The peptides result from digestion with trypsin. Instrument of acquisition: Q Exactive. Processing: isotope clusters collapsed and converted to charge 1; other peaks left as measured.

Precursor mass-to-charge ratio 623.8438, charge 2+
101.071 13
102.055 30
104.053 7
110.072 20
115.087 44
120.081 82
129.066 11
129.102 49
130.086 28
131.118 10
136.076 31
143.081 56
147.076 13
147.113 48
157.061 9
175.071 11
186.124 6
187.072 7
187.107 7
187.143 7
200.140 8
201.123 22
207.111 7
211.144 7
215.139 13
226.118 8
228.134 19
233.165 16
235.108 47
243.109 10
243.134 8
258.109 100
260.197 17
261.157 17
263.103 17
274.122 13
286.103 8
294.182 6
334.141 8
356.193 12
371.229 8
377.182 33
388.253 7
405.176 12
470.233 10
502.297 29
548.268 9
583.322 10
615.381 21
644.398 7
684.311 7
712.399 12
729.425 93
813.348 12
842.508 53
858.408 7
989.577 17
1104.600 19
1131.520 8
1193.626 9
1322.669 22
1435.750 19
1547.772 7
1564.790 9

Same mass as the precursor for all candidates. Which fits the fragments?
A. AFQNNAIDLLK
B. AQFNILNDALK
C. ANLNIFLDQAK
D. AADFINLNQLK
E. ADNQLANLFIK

Answer: D

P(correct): 99%
Annotated peaks:
- y1, 147.11
- y2, 260.20
- y3, 388.25
- y4, 502.30
- y5, 615.38
- y6, 729.43
- y7, 842.51
- y8, 989.58
- y9, 1104.60
- b2, 143.08
- b3, 258.11
- b4, 405.18
- y1-H2O, 129.10
- y1-NH3, 130.09
- y3-NH3, 371.23
- y6-NH3, 712.40
- a2, 115.09
- a4, 377.18
- internal AD, 187.07
- internal IN-CO, 200.14
- internal IN, 228.13
- internal DF-CO, 235.11
- internal NQ, 243.11
- internal DF, 263.10
- internal ADF, 334.14
- internal LNQ, 356.19
- internal NLNQ, 470.23
- immonium Q, 101.07
- immonium F, 120.08